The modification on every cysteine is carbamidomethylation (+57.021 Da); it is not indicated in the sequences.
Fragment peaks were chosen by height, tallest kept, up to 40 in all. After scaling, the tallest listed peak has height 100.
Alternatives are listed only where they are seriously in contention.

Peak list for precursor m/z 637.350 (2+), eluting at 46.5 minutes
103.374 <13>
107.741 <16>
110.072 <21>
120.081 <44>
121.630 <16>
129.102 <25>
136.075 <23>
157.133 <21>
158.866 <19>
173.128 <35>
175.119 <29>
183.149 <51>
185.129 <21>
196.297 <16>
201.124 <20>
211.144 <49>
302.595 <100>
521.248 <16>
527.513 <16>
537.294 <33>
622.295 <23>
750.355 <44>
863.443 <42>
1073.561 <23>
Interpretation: TVPLIQTMQSR, probability 0.99
Chemical formula: C54H96N16O17S
Bond coverage: 6 of 10
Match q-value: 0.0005
Species: Aspergillus brasiliensis
Observed mass: 1272.685 Da
Identified fragments:
- 750.355: y(6)
- 863.443: y(7)
- 173.128: a(2)
- 537.294: y(9)^2
- 175.119: y(1)
- 1073.561: y(9)
- 622.295: y(5)
- 201.124: b(2)
- 521.248: y(4)

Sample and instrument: This sample is of Aspergillus brasiliensis CBS 101740 origin. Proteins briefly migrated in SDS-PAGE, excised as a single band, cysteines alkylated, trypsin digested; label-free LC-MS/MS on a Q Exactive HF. Experimental condition: strain: CBS 101740; material: conidia; treatment: untreated control; dose: 0 J/cm2. Proteins were proteolysed with trypsin. These spectra were measured on Q Exactive HF.